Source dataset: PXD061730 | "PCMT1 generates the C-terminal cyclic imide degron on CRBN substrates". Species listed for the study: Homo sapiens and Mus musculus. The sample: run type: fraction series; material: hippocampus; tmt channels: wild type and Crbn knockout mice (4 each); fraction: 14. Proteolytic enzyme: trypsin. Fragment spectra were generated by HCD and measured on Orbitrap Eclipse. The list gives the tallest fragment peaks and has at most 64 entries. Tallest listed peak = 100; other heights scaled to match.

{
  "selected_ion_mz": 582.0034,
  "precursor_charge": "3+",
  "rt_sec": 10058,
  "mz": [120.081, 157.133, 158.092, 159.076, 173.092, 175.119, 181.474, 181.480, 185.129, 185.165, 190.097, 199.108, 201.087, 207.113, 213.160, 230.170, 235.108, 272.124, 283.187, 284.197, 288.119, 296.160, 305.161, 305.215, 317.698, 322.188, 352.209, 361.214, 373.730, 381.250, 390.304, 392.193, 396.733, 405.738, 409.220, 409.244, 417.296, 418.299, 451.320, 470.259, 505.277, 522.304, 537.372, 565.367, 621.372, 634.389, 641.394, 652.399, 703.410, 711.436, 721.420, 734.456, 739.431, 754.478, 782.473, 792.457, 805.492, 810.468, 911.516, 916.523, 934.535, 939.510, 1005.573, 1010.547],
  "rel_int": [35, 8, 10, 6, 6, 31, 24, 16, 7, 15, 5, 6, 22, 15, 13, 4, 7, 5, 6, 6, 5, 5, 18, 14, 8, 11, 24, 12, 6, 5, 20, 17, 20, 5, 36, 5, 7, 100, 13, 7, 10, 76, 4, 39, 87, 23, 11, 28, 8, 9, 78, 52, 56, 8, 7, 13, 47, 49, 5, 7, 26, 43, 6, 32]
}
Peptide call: [TMTpro]-IFSSAEALVLSFR
Assignment confidence: 99%
Could also be: none
Mods: a TMTpro tag on the N-terminus
Elemental formula: C75[13C]7H131N17[15N]2O22
Theoretical neutral mass: 1742.9892 Da
Matched intensity: 84%
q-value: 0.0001
Order taken from the database: none
Ions assigned: 120.081 [Imm-F] | 157.133 [internal-AL-CO] | 158.092 [y1-NH3] | 159.076 [internal-SA] | 173.092 [internal-AE-CO] | 175.119 [y1] | 185.129 [internal-AL] | 185.165 [internal-LV-CO] | 201.087 [internal-AE] | 207.113 [internal-FS-CO] | 213.160 [internal-LV] | 235.108 [internal-FS] | 272.124 [internal-AEA] | 284.197 [internal-ALV] | 288.119 [internal-SAE] | 305.161 [y2-NH3] | 305.215 [cleaved tag] | 322.188 [y2] | 390.304 [a1] | 392.193 [y3-NH3] | 409.220 [y3] | 418.299 [b1] | 505.277 [y4-NH3] | 522.304 [y4] | 537.372 [a2] | 565.367 [b2] | 621.372 [y5] | 634.389 [b3-H2O] | 652.399 [b3] | 711.436 [a4] | 721.420 [b4-H2O] | 734.456 [y6] | 739.431 [b4] | 782.473 [a5] | 792.457 [b5-H2O] | 805.492 [y7] | 810.468 [b5] | 911.516 [a6] | 916.523 [y8-H2O] | 934.535 [y8] | 939.510 [b6] | 1005.573 [y9] | 1010.547 [b7]